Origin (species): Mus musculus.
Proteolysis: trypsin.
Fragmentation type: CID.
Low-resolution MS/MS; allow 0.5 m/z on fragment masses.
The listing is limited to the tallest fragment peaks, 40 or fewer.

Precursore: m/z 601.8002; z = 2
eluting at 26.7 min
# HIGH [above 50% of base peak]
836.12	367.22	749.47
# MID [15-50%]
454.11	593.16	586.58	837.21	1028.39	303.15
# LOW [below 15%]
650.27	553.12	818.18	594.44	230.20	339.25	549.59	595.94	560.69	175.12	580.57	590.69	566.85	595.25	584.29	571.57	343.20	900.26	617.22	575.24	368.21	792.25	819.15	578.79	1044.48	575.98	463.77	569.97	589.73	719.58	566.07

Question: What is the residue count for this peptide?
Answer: The peptide is 7 residues long.

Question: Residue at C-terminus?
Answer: Arginine, written R.

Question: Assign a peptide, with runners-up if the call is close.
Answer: [TMT6plex]-HPWVC[Trioxidation]QR
Confidence: 0.90
Competing matches: n/a

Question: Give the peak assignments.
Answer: 175.12 [y1], 303.15 [y2], 454.11 [y3], 553.12 [y4], 836.12 [y6], 367.22 [b1], 650.27 [b3], 749.47 [b4], 900.26 [b5], 1028.39 [b6], 339.25 [a1], 593.16 [p-H2O^2], 368.21 [b1 13C], 837.21 [y6 13C]

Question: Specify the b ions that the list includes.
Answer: b1, b3, b4, b5 and b6.